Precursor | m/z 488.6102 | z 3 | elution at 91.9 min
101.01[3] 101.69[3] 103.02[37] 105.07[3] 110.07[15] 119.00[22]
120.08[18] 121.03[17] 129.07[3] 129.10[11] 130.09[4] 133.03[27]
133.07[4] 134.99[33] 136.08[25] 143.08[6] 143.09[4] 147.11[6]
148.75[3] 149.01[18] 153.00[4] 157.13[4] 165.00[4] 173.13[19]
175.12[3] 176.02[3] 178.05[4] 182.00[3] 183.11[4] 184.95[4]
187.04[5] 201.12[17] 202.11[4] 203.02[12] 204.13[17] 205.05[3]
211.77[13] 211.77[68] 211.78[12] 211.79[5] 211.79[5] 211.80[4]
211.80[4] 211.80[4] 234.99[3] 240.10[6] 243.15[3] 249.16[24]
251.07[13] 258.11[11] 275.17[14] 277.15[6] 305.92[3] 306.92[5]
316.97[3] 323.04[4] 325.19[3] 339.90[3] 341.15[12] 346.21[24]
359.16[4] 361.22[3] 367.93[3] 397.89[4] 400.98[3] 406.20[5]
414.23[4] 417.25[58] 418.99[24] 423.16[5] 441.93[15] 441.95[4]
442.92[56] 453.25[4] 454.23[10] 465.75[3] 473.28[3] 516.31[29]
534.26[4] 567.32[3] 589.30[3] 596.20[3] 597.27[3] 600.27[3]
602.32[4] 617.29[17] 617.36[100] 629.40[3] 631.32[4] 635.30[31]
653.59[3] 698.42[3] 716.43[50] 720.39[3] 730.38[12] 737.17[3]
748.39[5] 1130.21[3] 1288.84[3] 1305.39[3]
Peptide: YIEQTLVTVAAAGK [very strong]
Elemental formula: C66H110N16O21; Monoisotopic mass: 1462.8031 Da; Intensity explained: 41%; Cleavages seen: 12 of 13; Taxon: Homo sapiens; Measured neutral mass: 1462.809 Da; Residues whose order the peaks leave open: Y1-I2
Annotated peaks:
y1-H2O	129.10
y1-NH3	130.09
Imm-Y	136.08
y1	147.11
y2	204.13
a2	249.16
y3	275.17
b2	277.15
int(EQT-H2O)	341.15
y4	346.21
int(EQT)	359.16
b3	406.20
y5	417.25
y6	516.31
b4	534.26
b5-H2O	617.29
y7	617.36
b5	635.30
y8-H2O	698.42
y8	716.43
a6	720.39
b6-H2O	730.38
b6	748.39

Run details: Sample species: Homo sapiens. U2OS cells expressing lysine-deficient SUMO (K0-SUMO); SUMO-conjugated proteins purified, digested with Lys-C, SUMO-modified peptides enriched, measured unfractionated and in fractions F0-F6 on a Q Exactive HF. Conditions of this sample: strain: U2OS; material: cells; extract: SUMO-modified peptides enriched; method: Q Exactive HF, unfractionated; fraction: unfractionated. Fragmentation by HCD.